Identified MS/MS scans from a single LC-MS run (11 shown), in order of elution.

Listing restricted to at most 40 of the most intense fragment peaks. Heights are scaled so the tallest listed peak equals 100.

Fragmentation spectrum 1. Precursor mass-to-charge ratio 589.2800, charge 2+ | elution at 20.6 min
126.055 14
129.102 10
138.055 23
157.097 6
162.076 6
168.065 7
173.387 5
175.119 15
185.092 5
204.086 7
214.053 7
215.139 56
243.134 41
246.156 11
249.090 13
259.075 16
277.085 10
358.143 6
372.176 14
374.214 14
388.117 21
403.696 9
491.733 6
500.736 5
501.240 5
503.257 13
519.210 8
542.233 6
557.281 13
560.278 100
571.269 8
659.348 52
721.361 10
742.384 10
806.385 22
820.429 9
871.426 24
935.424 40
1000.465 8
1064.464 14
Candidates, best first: {"IEEM[+15.9949]VGEQAR": "99%"}
Assignments: [(129.10, "int(VG-CO)"), (157.10, "int(VG)"), (175.12, "y1"), (215.14, "a2"), (243.13, "b2"), (246.16, "y2"), (249.09, "int(EM[+15.9949]-CO)"), (259.08, "int(EM[+15.9949]-H2O)"), (277.09, "int(EM[+15.9949])"), (372.18, "b3"), (374.21, "y3"), (403.70, "y7^2+"), (503.26, "y4"), (519.21, "b4"), (557.28, "p-CH4SO^2+"), (560.28, "y5"), (659.35, "y6"), (742.38, "y7-CH4SO"), (806.39, "y7"), (871.43, "y8-CH4SO"), (935.42, "y8"), (1000.47, "y9-CH4SO"), (1064.46, "y9")]

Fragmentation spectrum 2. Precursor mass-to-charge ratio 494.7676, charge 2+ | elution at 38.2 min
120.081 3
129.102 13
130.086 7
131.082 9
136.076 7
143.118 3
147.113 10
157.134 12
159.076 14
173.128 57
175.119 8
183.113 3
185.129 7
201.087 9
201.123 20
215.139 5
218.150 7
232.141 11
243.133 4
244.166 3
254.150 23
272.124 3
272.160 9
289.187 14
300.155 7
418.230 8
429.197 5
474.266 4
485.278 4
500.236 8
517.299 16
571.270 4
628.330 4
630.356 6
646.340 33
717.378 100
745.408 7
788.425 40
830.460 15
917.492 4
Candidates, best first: {"ASIAEVEAAK": "99%"}
Assignments: [(129.10, "y1-H2O"), (130.09, "y1-NH3"), (131.08, "a2"), (147.11, "y1"), (157.13, "int(IA-CO)"), (159.08, "b2"), (185.13, "int(IA)"), (201.09, "int(AE)"), (201.12, "y2-NH3"), (218.15, "y2"), (244.17, "a3"), (254.15, "b3-H2O"), (272.12, "int(EAA)"), (272.16, "b3"), (289.19, "y3"), (300.16, "int(AEV)"), (418.23, "y4"), (429.20, "int(AEVE)"), (517.30, "y5"), (628.33, "y6-H2O"), (646.34, "y6"), (717.38, "y7"), (830.46, "y8"), (917.49, "y9")]

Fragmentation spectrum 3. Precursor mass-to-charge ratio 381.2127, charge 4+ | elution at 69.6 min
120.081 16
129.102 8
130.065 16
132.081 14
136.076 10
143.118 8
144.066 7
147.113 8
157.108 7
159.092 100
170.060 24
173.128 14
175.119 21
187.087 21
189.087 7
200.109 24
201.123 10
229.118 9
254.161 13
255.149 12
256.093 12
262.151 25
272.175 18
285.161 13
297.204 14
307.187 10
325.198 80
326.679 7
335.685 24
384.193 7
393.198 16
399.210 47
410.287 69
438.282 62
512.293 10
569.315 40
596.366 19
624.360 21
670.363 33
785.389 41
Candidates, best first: {"RPAIWIDTGIHSR": "99%"}
Assignments: [(157.11, "y1-H2O"), (159.09, "imm(W)"), (175.12, "y1"), (200.11, "y3^2+"), (201.12, "int(ID-CO)"), (229.12, "int(ID)"), (254.16, "b2"), (262.15, "y2"), (285.16, "y5^2+"), (297.20, "a3"), (307.19, "b3-H2O"), (325.20, "b3"), (326.68, "y6-H2O^2+"), (335.69, "y6^2+"), (384.19, "y7-H2O^2+"), (393.20, "y7^2+"), (399.21, "y3"), (410.29, "a4"), (438.28, "b4"), (512.29, "y4"), (569.32, "y5"), (596.37, "a5"), (624.36, "b5"), (670.36, "y6"), (785.39, "y7")]

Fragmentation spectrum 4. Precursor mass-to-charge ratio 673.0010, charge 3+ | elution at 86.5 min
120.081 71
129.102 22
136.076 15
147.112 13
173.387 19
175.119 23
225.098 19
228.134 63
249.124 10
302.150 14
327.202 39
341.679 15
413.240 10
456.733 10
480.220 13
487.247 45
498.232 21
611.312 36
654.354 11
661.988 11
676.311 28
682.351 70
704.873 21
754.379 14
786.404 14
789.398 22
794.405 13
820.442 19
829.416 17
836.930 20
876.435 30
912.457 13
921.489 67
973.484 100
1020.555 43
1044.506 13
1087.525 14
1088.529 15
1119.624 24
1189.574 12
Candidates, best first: {"HSSSVLAFTNPSLNSYHR": "99%"}
Assignments: [(120.08, "imm(F)"), (136.08, "imm(Y)"), (175.12, "y1"), (225.10, "b2"), (228.13, "int(LN)"), (249.12, "int(FT)"), (341.68, "b7^2+"), (456.73, "b9-H2O^2+"), (480.22, "b5-H2O"), (487.25, "y8^2+"), (498.23, "b5"), (611.31, "b6"), (654.35, "a7"), (676.31, "y5"), (682.35, "b7"), (789.40, "y6"), (829.42, "b8"), (876.44, "y7"), (912.46, "b9-H2O"), (973.48, "y8"), (1044.51, "b10"), (1087.53, "y9"), (1088.53, "y9 isotope")]

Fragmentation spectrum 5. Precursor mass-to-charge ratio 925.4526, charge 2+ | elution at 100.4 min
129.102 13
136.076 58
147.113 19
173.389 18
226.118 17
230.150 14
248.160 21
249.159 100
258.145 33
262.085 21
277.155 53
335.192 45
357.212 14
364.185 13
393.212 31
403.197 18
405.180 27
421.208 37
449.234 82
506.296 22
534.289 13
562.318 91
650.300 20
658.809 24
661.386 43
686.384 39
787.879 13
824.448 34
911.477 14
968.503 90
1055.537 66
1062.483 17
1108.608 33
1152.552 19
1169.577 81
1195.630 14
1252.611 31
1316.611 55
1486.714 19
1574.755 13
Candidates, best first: {"IYSGVM[+15.9949]QSGSYVLNSTK": "99%"}
Assignments: [(129.10, "y1-H2O"), (136.08, "imm(Y)"), (147.11, "y1"), (230.15, "y2-H2O"), (248.16, "y2"), (249.16, "a2"), (277.16, "b2"), (335.19, "y3"), (364.19, "b3"), (393.21, "a4"), (403.20, "b4-H2O"), (421.21, "b4"), (449.23, "y4"), (562.32, "y5"), (661.39, "y6"), (824.45, "y7"), (911.48, "y8"), (968.50, "y9"), (1055.54, "y10"), (1486.71, "y14")]

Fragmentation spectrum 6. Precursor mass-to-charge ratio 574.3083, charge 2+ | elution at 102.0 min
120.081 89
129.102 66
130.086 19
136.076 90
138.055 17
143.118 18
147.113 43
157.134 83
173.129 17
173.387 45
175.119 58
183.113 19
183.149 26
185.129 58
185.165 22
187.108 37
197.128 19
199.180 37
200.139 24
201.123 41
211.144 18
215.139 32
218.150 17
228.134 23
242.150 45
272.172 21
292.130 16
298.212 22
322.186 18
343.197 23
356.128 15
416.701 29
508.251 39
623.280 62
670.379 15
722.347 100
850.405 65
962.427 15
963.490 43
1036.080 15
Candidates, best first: {"ALLQVDGEFR": "99%"}
Assignments: [(120.08, "imm(F)"), (157.13, "a2"), (175.12, "y1"), (185.13, "b2"), (200.14, "int(QV-CO)"), (228.13, "int(QV)"), (242.15, "int(LQ)"), (298.21, "b3"), (322.19, "y2"), (416.70, "y7-H2O^2+"), (508.25, "y4"), (623.28, "y5"), (722.35, "y6"), (850.41, "y7"), (963.49, "y8")]

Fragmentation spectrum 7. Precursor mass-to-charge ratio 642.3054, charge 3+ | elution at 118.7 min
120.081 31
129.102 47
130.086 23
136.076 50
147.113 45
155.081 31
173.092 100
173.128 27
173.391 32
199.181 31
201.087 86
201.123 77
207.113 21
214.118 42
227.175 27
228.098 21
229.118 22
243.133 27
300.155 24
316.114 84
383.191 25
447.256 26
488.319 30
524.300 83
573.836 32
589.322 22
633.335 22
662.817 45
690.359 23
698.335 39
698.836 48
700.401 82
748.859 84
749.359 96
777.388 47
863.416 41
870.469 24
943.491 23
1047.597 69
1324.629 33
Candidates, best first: {"AEDITASEEDFKAELEK": "90%"}
Assignments: [(120.08, "imm(F)"), (129.10, "y1-H2O"), (130.09, "y1-NH3"), (147.11, "y1"), (173.09, "a2"), (201.09, "b2"), (316.11, "b3"), (589.32, "y5"), (662.82, "y11^2+"), (698.34, "y12^2+"), (698.84, "y12^2+ isotope"), (748.86, "y13^2+"), (749.36, "y13^2+ isotope"), (1324.63, "y11")]

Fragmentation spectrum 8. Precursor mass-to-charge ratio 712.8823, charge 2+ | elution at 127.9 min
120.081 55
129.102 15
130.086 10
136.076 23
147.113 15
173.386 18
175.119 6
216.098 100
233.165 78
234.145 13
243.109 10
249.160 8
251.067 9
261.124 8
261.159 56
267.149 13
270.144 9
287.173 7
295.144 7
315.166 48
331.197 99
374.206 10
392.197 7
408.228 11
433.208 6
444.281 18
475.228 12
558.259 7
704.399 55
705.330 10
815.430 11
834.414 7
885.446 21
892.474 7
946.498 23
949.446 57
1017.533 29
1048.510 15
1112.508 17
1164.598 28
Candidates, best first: {"IFFANQPYLPSK": "99%"}
Assignments: [(120.08, "imm(F)"), (129.10, "y1-H2O"), (130.09, "y1-NH3"), (136.08, "imm(Y)"), (147.11, "y1"), (233.17, "a2"), (234.15, "y2"), (243.11, "int(NQ)"), (261.12, "int(PY)"), (261.16, "b2"), (267.15, "int(FF-CO)"), (295.14, "int(FF)"), (331.20, "y3"), (374.21, "int(PYL)"), (408.23, "b3"), (444.28, "y4"), (704.40, "y6"), (815.43, "y7-NH3"), (946.50, "y8"), (1017.53, "y9"), (1164.60, "y10")]

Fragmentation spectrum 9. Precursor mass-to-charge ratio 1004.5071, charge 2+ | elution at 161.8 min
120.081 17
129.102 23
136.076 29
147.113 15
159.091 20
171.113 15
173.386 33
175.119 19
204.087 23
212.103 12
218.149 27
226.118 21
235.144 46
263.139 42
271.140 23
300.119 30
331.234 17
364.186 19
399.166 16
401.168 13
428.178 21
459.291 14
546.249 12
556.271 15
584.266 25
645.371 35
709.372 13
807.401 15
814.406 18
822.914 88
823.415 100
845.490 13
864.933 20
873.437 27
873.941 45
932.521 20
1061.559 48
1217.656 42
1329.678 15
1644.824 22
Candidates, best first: {"VYTPSDQGVESSIWQLAK": "99%"}
Assignments: [(129.10, "y1-H2O"), (136.08, "imm(Y)"), (147.11, "y1"), (159.09, "imm(W)"), (218.15, "y2"), (235.14, "a2"), (263.14, "b2"), (300.12, "int(PSD)"), (331.23, "y3"), (364.19, "b3"), (401.17, "int(TPSD)"), (428.18, "int(PSDQ)"), (459.29, "y4"), (584.27, "int(PSDQGV)"), (645.37, "y5"), (814.41, "y15-NH3^2+"), (822.91, "y15^2+"), (823.42, "y15^2+ isotope"), (845.49, "y7"), (864.93, "y16-NH3^2+"), (873.44, "y16^2+"), (873.94, "y16^2+ isotope"), (932.52, "y8"), (1061.56, "y9"), (1217.66, "y11"), (1644.82, "y15")]

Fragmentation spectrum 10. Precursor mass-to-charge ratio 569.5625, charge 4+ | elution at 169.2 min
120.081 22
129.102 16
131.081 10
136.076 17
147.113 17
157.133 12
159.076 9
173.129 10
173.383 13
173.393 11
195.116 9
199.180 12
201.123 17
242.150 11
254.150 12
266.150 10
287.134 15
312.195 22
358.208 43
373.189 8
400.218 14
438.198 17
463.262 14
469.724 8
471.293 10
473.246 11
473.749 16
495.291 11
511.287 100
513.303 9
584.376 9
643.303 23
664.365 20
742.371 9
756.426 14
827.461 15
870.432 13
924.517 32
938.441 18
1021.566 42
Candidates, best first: {"SAQLGDAVQLASLPPAGDILPNK": "99%"}
Assignments: [(129.10, "y1-H2O"), (131.08, "y2^2+"), (147.11, "y1"), (159.08, "b2"), (173.13, "int(SL-CO)"), (201.12, "int(SL)"), (242.15, "int(QL)"), (266.15, "int(PPA)"), (287.13, "b3"), (358.21, "y3"), (400.22, "b4"), (438.20, "int(PPAGD)"), (471.29, "y4"), (511.29, "y10^2+"), (584.38, "y5"), (643.30, "b7"), (742.37, "b8"), (756.43, "y7"), (827.46, "y8"), (870.43, "b9"), (924.52, "y9"), (1021.57, "y10")]

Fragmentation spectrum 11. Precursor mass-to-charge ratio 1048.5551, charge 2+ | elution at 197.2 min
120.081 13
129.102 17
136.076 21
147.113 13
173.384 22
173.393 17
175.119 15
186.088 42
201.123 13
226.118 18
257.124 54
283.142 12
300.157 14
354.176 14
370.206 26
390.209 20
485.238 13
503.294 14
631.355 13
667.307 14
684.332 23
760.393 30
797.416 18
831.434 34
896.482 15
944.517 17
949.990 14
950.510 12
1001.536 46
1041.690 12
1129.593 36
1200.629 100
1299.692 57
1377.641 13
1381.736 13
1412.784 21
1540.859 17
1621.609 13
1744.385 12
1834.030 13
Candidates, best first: {"NAALDAQLVAQGIAEQLTNR": "99%"}
Assignments: [(175.12, "y1"), (186.09, "b2"), (257.12, "b3"), (300.16, "int(ALD)"), (370.21, "b4"), (390.21, "y3"), (485.24, "b5"), (503.29, "y4"), (631.36, "y5"), (667.31, "b7-NH3"), (684.33, "b7"), (760.39, "y6"), (797.42, "b8"), (831.43, "y7"), (896.48, "b9"), (944.52, "y8"), (1001.54, "y9"), (1129.59, "y10"), (1200.63, "y11"), (1299.69, "y12"), (1412.78, "y13"), (1540.86, "y14")]

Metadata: Label-free metaproteomics of stool microbes from healthy volunteers and ulcerative colitis patients, run in parallel with 16S rRNA sequencing, to find proteins differing between the groups. A subset of samples was also enriched with a biotinylated fluorophosphonate probe to profile active serine hydrolases. Recorded for this sample: organism: human gut microbiota; material: fecal microbes (stool). Protease used: trypsin. Spectra from Orbitrap Fusion, fragmentation method HCD.